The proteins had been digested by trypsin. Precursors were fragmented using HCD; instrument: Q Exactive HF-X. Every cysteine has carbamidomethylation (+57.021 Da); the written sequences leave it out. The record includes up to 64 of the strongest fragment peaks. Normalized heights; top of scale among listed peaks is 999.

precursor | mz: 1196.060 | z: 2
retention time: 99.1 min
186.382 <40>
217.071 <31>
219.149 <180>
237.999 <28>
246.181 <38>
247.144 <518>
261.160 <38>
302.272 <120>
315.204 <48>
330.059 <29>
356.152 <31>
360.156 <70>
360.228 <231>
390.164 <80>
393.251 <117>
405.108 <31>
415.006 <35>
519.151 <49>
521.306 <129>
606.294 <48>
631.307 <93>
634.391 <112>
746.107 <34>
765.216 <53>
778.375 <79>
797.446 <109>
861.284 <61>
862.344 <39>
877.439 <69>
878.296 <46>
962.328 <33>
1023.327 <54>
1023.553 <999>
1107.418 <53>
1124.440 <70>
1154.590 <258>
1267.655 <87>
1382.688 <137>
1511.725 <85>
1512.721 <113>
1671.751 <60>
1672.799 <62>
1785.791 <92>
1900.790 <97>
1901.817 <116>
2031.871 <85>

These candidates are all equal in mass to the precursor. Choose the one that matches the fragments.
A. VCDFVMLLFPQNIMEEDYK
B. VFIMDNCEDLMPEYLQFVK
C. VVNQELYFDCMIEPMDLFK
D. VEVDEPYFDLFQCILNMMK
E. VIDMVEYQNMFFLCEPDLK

Candidate B.

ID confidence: 99%
Peaks accounted for:
m/z 246.181: y2
m/z 393.251: y3
m/z 521.306: y4
m/z 634.391: y5
m/z 797.446: y6
m/z 1023.553: y8
m/z 1154.590: y9
m/z 1267.655: y10
m/z 1382.688: y11
m/z 1511.725: y12
m/z 1671.751: y13
m/z 1785.791: y14
m/z 2031.871: y16
m/z 247.144: b2
m/z 360.228: b3
m/z 606.294: b5
m/z 1124.440: b9
m/z 862.344: b7-H2O
m/z 1107.418: b9-NH3
m/z 219.149: a2
m/z 261.160: FI internal
m/z 360.156: IMD internal
m/z 390.164: PEY internal
m/z 405.108: CED internal
m/z 519.151: DNCE internal
m/z 631.307: PEYLQ internal
m/z 778.375: PEYLQF internal
m/z 1512.721: y12 iso1